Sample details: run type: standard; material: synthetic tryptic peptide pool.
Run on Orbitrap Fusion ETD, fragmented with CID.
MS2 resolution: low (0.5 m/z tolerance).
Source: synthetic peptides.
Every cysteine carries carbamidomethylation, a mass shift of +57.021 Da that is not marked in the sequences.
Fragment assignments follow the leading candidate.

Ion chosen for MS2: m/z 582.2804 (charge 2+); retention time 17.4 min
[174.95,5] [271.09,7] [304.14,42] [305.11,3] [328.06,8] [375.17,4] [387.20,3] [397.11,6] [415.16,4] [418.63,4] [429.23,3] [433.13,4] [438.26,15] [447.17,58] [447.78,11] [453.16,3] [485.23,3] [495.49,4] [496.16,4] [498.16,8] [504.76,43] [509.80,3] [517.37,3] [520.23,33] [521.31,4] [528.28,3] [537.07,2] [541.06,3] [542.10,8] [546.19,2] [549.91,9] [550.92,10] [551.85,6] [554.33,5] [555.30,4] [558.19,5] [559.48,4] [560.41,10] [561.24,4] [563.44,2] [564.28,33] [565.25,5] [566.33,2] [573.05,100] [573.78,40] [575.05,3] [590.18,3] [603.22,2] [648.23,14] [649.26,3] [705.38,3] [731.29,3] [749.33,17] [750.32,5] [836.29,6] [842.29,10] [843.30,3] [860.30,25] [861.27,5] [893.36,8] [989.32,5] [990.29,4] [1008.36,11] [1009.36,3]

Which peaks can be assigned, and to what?
174.95 -> y1+ +R | 304.14 -> y2+ +E | 433.13 -> y3+ +E | 520.23 -> y4+ +S | 648.23 -> y5+ +K | 749.33 -> y6+ +T | 375.17 -> y6++ | 836.29 -> y7+ +S | 418.63 -> y7++ | 893.36 -> y8+ +G | 447.17 -> y8++ | 1008.36 -> y9+ +D | 504.76 -> y9++ | 271.09 -> b2+ +(ac)-LD | 328.06 -> b3+ +G | 860.30 -> b8+ | 989.32 -> b9+ +E | 438.26 -> y8-H2O++ | 397.11 -> b4-H2O+ | 498.16 -> b5-H2O+ | 842.29 -> b8-H2O+ | 387.20 -> a4+ | 573.05 -> precursor-H2O++ | 521.31 -> y4+ iso1 | 649.26 -> y5+ iso1 | 750.32 -> y6+ iso1 | 861.27 -> b8+ iso1 | 1009.36 -> y9+ iso1

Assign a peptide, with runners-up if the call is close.
(ac)-LDGSTKSEER
How sure: 90%

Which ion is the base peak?
The m/z 573.05 peak is precursor-H2O++, meaning the whole peptide after loss of water.

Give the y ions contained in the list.
y1, y2, y3, y4, y5, y6, y7, y8 and y9.